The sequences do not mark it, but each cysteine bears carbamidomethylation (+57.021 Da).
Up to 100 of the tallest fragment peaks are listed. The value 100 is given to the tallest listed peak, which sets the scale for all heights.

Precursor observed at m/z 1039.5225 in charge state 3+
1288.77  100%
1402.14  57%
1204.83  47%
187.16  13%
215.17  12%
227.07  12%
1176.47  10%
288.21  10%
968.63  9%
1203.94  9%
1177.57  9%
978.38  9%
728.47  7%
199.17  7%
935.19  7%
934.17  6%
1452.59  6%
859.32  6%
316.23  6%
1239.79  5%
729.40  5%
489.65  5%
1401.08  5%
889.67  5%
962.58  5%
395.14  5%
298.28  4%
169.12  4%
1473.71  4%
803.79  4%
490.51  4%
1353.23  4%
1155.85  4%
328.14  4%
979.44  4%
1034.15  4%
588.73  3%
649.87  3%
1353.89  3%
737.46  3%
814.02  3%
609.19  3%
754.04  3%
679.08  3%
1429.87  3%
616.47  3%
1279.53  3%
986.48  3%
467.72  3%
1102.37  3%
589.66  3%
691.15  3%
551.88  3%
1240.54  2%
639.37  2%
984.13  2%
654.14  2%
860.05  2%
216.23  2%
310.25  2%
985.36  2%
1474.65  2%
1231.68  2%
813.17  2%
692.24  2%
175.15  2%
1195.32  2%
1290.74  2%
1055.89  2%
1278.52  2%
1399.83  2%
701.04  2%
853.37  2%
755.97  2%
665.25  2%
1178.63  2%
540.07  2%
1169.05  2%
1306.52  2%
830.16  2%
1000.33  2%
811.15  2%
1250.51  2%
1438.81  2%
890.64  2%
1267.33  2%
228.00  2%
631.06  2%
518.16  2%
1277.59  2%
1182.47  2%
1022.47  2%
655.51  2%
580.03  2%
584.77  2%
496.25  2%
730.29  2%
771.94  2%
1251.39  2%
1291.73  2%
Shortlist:
1. TLTPEPAPSLSRPGPAAPVTPTPGCCTDLR | 90%
Chemical formula: C133H218N38O44S2; Matched intensity: 21%; Protein: Ras association domain-containing protein 7 (RASSF7, Q02833); Organism: Homo sapiens; Observed mass: 3115.546 Da; Residues whose order the peaks leave open: T1-L2, P4-P6, P8-A17, P18-V19, P21-T22, P23-D28
Marked peaks:
175.15 → y1
187.16 → a2
215.17 → b2
288.21 → y2
298.28 → b3-H2O
316.23 → b3
588.73 → y10^2
639.37 → b6
968.63 → y28^3
978.38 → y8
979.44 → y8 iso1
1176.47 → y10
1177.57 → y10 iso1
1203.94 → y23^2
1239.79 → y24^2
1277.59 → y11
1473.71 → y13
1474.65 → y13 iso1

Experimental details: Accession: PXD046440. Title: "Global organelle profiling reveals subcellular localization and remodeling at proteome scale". The study's record names Homo sapiens and Human coronavirus OC43. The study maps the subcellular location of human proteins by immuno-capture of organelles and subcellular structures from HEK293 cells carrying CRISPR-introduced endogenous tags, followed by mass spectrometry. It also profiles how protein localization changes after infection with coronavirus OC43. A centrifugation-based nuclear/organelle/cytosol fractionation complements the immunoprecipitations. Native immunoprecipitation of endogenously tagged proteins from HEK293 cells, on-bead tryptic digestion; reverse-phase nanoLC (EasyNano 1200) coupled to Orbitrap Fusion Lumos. Recorded for this sample: strain: HEK293; material: cells. Protein cleavage by trypsin. Fragmentation by HCD; spectra measured on Orbitrap Fusion Lumos. MS2 resolution: low (0.5 m/z tolerance).